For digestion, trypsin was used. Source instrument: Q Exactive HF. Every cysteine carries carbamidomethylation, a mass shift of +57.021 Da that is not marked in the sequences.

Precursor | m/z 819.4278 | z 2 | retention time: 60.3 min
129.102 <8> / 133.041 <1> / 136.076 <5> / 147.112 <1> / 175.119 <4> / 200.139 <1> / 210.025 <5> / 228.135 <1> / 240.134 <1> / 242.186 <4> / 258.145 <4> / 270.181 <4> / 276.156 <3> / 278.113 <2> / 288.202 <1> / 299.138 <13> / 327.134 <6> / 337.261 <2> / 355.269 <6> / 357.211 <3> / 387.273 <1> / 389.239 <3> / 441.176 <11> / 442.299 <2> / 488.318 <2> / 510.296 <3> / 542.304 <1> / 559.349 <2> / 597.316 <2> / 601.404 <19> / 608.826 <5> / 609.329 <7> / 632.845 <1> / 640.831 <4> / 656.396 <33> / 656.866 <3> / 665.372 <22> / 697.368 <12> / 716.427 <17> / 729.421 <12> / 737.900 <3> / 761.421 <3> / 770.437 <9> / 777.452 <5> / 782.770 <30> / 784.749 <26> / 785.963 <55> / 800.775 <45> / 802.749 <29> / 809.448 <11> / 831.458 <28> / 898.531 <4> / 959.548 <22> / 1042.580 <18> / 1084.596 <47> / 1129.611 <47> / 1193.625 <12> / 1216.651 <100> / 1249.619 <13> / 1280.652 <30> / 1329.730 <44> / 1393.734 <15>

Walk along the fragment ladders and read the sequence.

The 2+ precursor at m/z 819.4278 corresponds to a neutral mass of 1636.841 Da.

We read the y series from the C-terminus, starting from water plus a proton (19.018):
y1 147.112: +128.094 = K
y2 276.156: +129.044 = E
y3 389.239: +113.083 = L/I
y5 559.349: +170.110 = maybe A + V, or G + L/I; order not shown
y6 656.396: +97.047 = P
y7 770.437: +114.041 = N
y8 898.531: +128.094 = K
y ion 1084.596: +186.065 = maybe W, or A + D, or E + G; order not shown
Remainder from the last y ion to MH+: 553.25 = a gap, left open

The b ladder begins at 1.007 (a proton) and is read from the N-terminus:
b2 327.134: +326.127 = perhaps Y + Y
b3 441.176: +114.042 = N
b ion 1249.619: +808.443 = a gap, left open
Gap from the last b ion to MH+ - H2O: 370.22 = a gap, left open

b 441.176 plus y 1084.596 differs from the neutral mass plus two protons by 113.08 = L/I

That gives (326.127 Da)NL(186.065 Da)KNP(170.110 Da)LEK; these steps do not settle the rest. Read L as L or I.

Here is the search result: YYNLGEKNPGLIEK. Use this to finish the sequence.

326.127 Da is YY, whose residues add up to 326.127.
186.065 Da is GE, whose residues add up to 186.064.
170.110 Da is GL, whose residues add up to 170.106.
Total: 1636.846 Da calculated, 1636.841 Da from the precursor.

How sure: 99%
Ion assignments:
m/z 1084.596: y10
m/z 656.396: y6
m/z 1249.619: b11
m/z 299.138: a2
m/z 441.176: b3
m/z 770.437: y7
m/z 129.102: y1-H2O
m/z 327.134: b2
m/z 136.076: imm. Y
m/z 898.531: y8
m/z 258.145: y2-H2O
m/z 276.156: y2
m/z 389.239: y3
m/z 737.900: y13++
m/z 559.349: y5
m/z 147.112: y1